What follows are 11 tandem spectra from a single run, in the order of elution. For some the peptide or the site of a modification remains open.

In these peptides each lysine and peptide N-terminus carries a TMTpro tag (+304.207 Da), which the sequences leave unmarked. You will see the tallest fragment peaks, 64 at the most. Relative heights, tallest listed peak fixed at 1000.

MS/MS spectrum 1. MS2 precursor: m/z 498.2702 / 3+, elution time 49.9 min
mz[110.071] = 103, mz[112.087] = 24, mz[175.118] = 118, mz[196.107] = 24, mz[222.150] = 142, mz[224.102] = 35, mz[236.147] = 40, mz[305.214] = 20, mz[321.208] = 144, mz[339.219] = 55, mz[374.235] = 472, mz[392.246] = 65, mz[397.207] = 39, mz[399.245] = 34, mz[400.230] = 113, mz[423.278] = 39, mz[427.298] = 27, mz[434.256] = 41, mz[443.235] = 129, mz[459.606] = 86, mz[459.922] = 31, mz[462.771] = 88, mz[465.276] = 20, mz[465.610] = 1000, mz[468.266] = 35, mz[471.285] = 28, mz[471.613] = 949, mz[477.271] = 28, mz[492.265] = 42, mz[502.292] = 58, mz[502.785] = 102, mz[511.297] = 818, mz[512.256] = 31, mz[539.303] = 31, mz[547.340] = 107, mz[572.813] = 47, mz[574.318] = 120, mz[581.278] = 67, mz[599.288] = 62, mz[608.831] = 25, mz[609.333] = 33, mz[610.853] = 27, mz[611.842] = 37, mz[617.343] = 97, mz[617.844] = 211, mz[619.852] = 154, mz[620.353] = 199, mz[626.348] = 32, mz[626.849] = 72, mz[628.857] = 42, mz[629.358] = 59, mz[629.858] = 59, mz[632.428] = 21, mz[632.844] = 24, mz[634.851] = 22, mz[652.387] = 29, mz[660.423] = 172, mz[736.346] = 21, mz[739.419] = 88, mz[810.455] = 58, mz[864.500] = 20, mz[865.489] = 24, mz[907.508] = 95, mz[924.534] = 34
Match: S(ph)PPASLRPQR, 75% or something else, 25%
Fragment assignments:
112.087 immonium R-NH3
175.118 y1
305.214 cleaved tag
400.230 y3
462.771 y8(2+)
465.610 precursor-H3PO4(3+)
471.285 b2-H3PO4
492.265 precursor-H2O(3+)
502.292 y9-H2O(2+)
502.785 y9-NH3(2+)
511.297 y9(2+)
539.303 y4-NH3
610.853 b9-H3PO4(2+)
652.387 y5-NH3
739.419 y6-NH3
810.455 y7-NH3
907.508 y8-NH3
924.534 y8

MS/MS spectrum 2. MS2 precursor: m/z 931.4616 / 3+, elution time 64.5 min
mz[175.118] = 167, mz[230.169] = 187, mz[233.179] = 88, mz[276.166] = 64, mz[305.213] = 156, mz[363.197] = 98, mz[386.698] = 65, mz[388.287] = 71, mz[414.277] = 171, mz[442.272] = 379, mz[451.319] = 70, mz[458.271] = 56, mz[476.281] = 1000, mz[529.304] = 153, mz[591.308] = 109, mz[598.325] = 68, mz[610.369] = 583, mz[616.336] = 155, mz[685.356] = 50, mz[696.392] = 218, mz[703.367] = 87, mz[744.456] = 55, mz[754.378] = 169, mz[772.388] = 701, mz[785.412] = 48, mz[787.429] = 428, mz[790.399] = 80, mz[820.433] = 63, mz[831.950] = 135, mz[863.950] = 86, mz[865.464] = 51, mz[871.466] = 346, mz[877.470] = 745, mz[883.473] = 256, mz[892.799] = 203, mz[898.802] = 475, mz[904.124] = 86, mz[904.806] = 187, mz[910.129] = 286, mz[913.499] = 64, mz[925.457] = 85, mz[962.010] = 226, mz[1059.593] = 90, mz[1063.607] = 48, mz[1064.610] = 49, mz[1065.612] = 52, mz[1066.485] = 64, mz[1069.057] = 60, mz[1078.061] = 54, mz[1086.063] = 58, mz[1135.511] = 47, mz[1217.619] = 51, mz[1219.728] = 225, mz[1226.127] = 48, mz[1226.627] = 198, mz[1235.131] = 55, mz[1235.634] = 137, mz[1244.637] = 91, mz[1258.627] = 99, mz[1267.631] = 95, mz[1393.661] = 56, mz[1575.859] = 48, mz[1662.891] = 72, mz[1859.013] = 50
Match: HSSSS(ph)PVSGTM(ox)DKPVDLSTR, 98%
Elemental formula: C101[13C]14H193N28[15N]4O43PS; Mass error: -2.8 ppm; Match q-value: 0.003
Fragment assignments:
175.118 y1
276.166 y2
305.213 cleaved tag
363.197 y3
386.698 b5-H3PO4(2+)
414.277 a1
442.272 b1
458.271 y4-H2O
476.281 y4
529.304 b2
591.308 y5
598.325 b3-H2O
610.369 y8(2+)
616.336 b3
685.356 b4-H2O
703.367 b4
744.456 internal DKPV
772.388 b5-H3PO4
787.429 y7
820.433 y12(2+)
831.950 y13-CH4SO(2+)
863.950 y13(2+)
898.802 precursor-H3PO4(3+)
910.129 precursor-CH4SO(3+)
925.457 precursor-H2O(3+)
962.010 y15(2+)
1066.485 b7
1135.511 b8-H2O
1219.728 y8
1575.859 y12-CH4SO
1662.891 y13-CH4SO
1859.013 y15-CH4SO

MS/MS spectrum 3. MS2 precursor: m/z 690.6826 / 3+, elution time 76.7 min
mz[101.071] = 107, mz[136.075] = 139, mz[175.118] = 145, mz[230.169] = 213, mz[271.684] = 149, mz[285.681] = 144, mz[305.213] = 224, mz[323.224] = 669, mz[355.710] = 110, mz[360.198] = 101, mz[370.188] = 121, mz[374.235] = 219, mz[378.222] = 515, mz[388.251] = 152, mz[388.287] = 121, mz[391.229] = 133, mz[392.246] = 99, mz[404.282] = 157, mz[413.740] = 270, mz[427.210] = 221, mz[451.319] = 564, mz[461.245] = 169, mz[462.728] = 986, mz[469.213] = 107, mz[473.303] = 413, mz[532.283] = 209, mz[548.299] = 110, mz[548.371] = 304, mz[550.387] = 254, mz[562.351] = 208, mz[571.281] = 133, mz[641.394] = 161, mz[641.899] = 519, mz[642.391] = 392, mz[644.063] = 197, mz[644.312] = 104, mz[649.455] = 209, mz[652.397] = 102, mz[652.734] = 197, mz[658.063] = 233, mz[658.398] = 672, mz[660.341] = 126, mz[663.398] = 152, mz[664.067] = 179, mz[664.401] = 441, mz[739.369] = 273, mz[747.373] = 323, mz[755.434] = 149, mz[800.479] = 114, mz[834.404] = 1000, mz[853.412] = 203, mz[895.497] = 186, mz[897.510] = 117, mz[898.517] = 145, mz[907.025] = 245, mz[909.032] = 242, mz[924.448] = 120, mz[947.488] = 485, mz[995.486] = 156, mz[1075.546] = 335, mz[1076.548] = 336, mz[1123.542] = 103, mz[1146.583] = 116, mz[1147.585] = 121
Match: VS(ph)PANAAQISSQATANR, 99%
Elemental formula: C76[13C]7H142N25[15N]2O32P; Mass error: +1.6 ppm; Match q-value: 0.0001
Fragment assignments:
101.071 immonium Q
175.118 y1
305.213 cleaved tag
360.198 y3
404.282 b1
461.245 y4
473.303 b2-H3PO4
532.283 y5
571.281 b2
641.394 b4-H3PO4
660.341 y6
739.369 b4
747.373 y7
755.434 b5-H3PO4
834.404 y8
853.412 b5
897.510 b7-H3PO4
924.448 b6
947.488 y9
995.486 b7
1075.546 y10
1076.548 y10+i
1123.542 b8
1146.583 y11
1147.585 y11+i

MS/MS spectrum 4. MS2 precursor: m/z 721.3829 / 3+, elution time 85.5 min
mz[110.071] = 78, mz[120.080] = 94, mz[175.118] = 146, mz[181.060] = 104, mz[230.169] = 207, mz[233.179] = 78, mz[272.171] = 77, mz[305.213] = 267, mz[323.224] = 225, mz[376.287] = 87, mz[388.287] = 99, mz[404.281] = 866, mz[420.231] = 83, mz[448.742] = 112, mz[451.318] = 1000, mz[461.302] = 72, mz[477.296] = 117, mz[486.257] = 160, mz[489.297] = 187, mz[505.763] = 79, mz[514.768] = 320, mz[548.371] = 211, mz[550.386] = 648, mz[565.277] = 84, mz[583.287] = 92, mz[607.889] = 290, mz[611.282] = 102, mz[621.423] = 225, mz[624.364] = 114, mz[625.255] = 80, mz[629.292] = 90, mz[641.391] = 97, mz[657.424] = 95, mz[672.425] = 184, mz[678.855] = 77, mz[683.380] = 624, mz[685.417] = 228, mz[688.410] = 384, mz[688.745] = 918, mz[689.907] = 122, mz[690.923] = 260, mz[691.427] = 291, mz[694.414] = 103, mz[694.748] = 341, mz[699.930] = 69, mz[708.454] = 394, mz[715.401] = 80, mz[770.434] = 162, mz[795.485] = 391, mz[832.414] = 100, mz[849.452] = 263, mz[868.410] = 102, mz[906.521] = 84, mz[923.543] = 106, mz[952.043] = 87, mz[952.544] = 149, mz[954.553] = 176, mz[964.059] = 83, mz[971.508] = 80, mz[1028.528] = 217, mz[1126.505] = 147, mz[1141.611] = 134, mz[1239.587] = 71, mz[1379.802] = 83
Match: VPS(ph)AESGGGLQSSAVK, 95%
Elemental formula: C77[13C]14H155N20[15N]4O33P; Mass error: -0.4 ppm; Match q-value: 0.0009
Fragment assignments:
305.213 cleaved tag
376.287 a1
404.281 b1
451.318 y1
550.386 y2
621.423 y3
641.391 b4-H3PO4
691.427 y4-NH3
708.454 y4
770.434 b5-H3PO4
795.485 y5
868.410 b5
906.521 y6-NH3
923.543 y6
971.508 b8-H3PO4
1028.528 b9-H3PO4
1126.505 b9
1141.611 b10-H3PO4
1239.587 b10

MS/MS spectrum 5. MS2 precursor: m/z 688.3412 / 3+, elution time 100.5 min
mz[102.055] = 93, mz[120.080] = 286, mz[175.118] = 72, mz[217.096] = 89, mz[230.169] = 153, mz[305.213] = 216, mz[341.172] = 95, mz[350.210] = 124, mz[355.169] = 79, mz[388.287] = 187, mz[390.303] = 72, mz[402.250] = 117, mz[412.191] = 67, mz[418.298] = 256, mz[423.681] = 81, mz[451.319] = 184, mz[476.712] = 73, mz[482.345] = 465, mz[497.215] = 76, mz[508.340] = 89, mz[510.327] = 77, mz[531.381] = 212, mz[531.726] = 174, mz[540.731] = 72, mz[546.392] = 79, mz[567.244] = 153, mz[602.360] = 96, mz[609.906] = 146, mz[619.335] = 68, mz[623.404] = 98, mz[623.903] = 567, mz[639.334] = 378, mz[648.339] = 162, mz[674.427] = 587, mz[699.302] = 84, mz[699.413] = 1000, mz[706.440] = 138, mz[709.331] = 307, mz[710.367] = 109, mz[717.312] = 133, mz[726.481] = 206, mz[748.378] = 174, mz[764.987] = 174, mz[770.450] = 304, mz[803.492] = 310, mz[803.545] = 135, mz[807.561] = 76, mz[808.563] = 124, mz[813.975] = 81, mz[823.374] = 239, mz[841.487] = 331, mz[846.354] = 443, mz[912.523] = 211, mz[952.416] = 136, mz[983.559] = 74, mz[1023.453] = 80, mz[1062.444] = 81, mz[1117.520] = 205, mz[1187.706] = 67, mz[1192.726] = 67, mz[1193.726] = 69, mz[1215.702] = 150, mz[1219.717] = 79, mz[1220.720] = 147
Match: SS(ph)SAEFSAAAAPGSALVR, 70% or S(ph)SSAEFSAAAAPGSALVR, 20% or SSS(ph)AEFSAAAAPGSALVR, 10%
The fragments leave the site open.
Fragment assignments (best match):
102.055 immonium E
120.080 immonium F
175.118 y1
305.213 cleaved tag
350.210 y7(2+)
602.360 y6
619.335 b4-H3PO4
699.302 b4-H2O
699.413 y7
717.312 b4
748.378 b5-H3PO4
770.450 y8
841.487 y9
846.354 b5
912.523 y10
983.559 y11
1062.444 b7-H2O

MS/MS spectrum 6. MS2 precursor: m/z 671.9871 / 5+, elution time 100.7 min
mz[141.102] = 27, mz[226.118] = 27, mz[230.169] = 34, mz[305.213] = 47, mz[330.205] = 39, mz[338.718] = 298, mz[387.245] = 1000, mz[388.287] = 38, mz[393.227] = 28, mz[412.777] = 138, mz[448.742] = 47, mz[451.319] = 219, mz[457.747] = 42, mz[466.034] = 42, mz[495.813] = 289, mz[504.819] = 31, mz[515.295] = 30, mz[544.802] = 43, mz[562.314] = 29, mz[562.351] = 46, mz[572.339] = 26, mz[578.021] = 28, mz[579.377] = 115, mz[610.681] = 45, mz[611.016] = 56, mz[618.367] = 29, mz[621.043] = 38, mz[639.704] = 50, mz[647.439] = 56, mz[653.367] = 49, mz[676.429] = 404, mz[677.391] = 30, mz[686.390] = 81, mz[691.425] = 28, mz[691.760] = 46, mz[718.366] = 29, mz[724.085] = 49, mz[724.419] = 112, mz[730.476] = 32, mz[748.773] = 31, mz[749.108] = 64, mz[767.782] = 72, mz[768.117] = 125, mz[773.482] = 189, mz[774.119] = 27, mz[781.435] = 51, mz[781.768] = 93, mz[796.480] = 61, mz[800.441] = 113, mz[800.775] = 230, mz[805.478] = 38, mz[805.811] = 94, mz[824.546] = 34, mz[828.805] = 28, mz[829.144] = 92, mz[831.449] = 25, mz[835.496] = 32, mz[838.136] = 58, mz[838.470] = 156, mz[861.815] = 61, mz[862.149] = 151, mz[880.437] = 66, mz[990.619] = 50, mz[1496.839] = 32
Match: SKPS(ph)PPKDQVLGDGIAPPQK, 98%
Elemental formula: C123[13C]28H252N29[15N]8O44P; Mass error: -2.0 ppm; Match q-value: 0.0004
Fragment assignments:
226.118 internal PQ
305.213 cleaved tag
330.205 y3-NH3(2+)
338.718 y3(2+)
387.245 y4(2+)
412.777 b2(2+)
451.319 y1
495.813 b4-H3PO4(2+)
544.802 b4(2+)
562.351 y2-NH3
572.339 b7(3+)
579.377 y2
610.681 b8(3+)
611.016 b8(3+)+i
653.367 b9(3+)
676.429 y3
686.390 b10(3+)
724.085 b11(3+)
724.419 y15(3+)
773.482 y4
781.435 b13(3+)
781.768 b13(3+)+i
800.441 b14(3+)
800.775 b14(3+)+i
824.546 b2
838.136 b15(3+)
838.470 b15(3+)+i
861.815 b16(3+)
862.149 b16(3+)+i
990.619 b4-H3PO4

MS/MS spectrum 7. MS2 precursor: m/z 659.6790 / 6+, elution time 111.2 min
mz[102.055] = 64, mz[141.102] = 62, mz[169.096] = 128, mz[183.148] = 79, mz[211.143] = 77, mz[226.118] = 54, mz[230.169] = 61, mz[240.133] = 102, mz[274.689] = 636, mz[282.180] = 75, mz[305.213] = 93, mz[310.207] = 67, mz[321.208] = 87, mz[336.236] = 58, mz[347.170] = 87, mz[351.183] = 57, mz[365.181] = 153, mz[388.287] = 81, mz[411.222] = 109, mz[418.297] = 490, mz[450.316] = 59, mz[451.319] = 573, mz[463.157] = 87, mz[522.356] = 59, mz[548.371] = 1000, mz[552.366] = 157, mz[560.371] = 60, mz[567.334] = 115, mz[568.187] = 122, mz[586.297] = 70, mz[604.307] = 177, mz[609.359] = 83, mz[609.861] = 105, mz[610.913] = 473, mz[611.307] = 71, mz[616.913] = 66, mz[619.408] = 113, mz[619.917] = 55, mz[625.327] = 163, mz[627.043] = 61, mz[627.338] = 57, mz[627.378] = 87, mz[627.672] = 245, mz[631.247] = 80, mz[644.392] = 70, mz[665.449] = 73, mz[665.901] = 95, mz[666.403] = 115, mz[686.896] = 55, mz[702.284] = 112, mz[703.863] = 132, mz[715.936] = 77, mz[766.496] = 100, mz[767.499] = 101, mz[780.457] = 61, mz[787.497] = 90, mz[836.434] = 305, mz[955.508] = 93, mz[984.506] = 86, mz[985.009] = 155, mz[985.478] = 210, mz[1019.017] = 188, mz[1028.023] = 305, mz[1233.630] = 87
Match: none found

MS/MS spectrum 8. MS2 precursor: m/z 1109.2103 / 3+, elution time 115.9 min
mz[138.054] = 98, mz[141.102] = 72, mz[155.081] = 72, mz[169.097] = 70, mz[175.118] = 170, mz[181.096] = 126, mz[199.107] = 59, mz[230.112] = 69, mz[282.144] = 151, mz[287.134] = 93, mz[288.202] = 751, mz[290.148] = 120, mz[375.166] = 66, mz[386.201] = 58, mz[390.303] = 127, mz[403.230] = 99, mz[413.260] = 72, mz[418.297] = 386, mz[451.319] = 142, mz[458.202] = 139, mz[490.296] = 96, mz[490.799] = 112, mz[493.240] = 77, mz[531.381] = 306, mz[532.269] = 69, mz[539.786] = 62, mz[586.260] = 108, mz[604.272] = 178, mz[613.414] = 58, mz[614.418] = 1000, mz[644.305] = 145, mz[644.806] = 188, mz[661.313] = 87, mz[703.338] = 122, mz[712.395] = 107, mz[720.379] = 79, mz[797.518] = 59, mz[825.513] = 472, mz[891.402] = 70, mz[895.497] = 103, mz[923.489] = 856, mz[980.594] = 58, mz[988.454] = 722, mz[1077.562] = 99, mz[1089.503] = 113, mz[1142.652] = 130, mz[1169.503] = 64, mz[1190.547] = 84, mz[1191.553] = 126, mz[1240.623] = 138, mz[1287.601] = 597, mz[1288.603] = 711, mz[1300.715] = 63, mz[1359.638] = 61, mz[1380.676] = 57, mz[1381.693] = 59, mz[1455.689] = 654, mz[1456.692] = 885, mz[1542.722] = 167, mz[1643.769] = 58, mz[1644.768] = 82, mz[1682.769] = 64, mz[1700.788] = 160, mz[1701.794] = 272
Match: LLT(ph)PNPGYGTQVGTSPAPTTPTEEEDLR, 99%
Elemental formula: C135[13C]7H227N34[15N]2O53P; Mass error: +0.1 ppm; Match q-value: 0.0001
Fragment assignments:
141.102 internal PA-CO
155.081 internal PG
169.097 internal PA
175.118 y1
181.096 internal PT-H2O
199.107 internal PT
230.112 internal TQ
287.134 internal GTQ
288.202 y2
375.166 internal PGYG
386.201 y3-NH3
390.303 a1
403.230 y3
418.297 b1
531.381 b2
532.269 y4
586.260 internal PNPGYG
604.272 internal PGYGTQ
614.418 b3-H3PO4
644.305 y11(2+)
644.806 y11(2+)+i
661.313 y5
712.395 b3
825.513 b5-H3PO4
891.402 y7
895.497 a5
923.489 b5
988.454 y8
1077.562 b7
1089.503 y9
1142.652 b8-H3PO4
1190.547 y10
1240.623 b8
1287.601 y11
1288.603 y11+i
1300.715 b10-H3PO4
1380.676 b10-H2O
1455.689 y13
1456.692 y13+i
1542.722 y14
1643.769 y15
1644.768 y15+i
1682.769 y16-H2O
1700.788 y16
1701.794 y16+i

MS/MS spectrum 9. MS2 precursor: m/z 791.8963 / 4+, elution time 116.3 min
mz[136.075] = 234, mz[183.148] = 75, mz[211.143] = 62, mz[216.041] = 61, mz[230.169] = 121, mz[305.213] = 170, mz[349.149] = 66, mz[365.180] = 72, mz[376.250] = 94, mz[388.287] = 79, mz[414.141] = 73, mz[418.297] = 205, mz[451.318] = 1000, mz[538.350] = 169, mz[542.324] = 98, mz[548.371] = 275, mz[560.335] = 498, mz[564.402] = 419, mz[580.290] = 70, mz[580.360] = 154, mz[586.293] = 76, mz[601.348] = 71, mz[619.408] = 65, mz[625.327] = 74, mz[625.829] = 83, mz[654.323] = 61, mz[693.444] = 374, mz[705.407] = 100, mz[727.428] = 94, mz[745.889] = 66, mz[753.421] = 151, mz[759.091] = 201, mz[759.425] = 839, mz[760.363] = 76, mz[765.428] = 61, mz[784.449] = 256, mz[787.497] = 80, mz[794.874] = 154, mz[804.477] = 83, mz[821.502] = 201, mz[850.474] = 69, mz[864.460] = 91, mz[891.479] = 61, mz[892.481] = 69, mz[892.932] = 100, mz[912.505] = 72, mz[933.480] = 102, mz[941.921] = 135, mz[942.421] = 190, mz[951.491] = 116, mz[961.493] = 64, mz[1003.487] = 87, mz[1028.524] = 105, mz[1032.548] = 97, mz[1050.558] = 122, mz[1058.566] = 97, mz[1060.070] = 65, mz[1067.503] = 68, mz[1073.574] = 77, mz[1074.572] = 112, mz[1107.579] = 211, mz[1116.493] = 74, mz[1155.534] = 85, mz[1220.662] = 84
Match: ATT(ph)PPNQGRPDS(ph)PVYANLQELK, 80% or AT(ph)TPPNQGRPDS(ph)PVYANLQELK, 10%
The fragments leave the site open.
Fragment assignments (best match):
136.075 immonium Y
305.213 cleaved tag
349.149 internal YAN
376.250 b1
451.318 y1
560.335 y7(2+)
564.402 y2
654.323 b9(2+)
693.444 y3
760.363 b11(2+)
794.874 b12-H3PO4(2+)
804.477 y4-NH3
821.502 y4
892.932 b14-H3PO4(2+)
941.921 b14(2+)
942.421 b14(2+)+i

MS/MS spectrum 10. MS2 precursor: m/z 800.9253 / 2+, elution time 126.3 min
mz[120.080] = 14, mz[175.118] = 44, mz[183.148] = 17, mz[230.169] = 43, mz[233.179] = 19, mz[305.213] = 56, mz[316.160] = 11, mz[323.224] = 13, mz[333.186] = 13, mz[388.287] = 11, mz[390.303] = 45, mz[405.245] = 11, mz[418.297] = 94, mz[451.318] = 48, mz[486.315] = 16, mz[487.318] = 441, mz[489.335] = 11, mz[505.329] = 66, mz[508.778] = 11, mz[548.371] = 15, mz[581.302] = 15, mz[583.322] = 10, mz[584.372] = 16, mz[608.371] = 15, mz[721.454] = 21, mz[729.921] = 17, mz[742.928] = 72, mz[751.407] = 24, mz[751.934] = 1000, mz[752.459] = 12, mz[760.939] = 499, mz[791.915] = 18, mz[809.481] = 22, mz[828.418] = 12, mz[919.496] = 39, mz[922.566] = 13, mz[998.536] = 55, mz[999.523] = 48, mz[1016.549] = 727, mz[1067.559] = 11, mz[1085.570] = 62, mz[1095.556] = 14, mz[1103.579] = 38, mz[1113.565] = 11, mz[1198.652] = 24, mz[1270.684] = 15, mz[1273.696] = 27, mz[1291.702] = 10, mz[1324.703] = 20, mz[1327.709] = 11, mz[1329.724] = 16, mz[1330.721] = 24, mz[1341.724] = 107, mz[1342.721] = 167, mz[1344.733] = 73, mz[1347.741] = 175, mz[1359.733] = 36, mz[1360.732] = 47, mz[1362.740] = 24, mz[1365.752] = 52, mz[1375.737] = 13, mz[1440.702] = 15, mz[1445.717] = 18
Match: LS(ph)PPAGLFTSAR, 99%
Elemental formula: C63[13C]7H115N16[15N]2O22P; Mass error: +0.9 ppm; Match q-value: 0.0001
Fragment assignments:
120.080 immonium F
175.118 y1
305.213 cleaved tag
316.160 y3-NH3
333.186 y3
390.303 a1
418.297 b1
487.318 b2-H3PO4
508.778 y10(2+)
581.302 y5
583.322 internal PPAGLF
584.372 b3-H3PO4
751.407 y7
751.934 precursor-H3PO4(2+)
752.459 b5-H3PO4
791.915 precursor-H2O(2+)
809.481 b6-H3PO4
919.496 y9
922.566 b7-H3PO4
998.536 y10-H2O
999.523 y10-NH3
1016.549 y10
1085.570 y11-H3PO4

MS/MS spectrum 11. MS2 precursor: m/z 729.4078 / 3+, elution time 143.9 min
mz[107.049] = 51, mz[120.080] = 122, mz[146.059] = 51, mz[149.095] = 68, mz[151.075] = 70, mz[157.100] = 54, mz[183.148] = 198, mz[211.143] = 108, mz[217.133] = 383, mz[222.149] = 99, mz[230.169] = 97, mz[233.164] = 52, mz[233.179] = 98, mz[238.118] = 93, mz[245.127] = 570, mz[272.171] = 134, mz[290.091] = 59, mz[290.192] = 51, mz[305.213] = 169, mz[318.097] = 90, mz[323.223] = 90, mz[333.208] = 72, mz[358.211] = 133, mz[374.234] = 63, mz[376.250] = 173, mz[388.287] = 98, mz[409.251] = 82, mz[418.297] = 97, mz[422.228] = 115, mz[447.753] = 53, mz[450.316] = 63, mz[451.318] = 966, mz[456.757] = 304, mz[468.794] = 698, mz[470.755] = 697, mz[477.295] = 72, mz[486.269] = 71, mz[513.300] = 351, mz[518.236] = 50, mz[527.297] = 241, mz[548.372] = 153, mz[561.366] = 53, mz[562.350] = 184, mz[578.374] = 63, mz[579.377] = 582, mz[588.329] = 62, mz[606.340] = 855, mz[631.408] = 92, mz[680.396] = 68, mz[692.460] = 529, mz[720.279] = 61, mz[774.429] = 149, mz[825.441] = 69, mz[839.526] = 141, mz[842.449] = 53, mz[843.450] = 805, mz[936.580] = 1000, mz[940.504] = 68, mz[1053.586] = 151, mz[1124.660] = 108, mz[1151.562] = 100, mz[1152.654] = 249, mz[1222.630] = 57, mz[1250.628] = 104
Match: FHGRAFN(deam)DPFIQK, 35% or FHGRAFNDPFIQK at M+1, 30% or something else, 35%
The 1 Da shift has two readings: isotope or deamidation.
Fragment assignments (best match):
120.080 immonium F
290.192 y2(2+)
305.213 cleaved tag
358.211 internal PFI
451.318 y1
468.794 y5(2+)
486.269 internal PFIQ
561.366 y2-H2O
562.350 y2-NH3
579.377 y2
692.460 y3
839.526 y4
936.580 y5
1222.630 a8
1250.628 b8

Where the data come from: The sample: fraction: 1. Enzyme: trypsin. Fragmentation was carried out by HCD.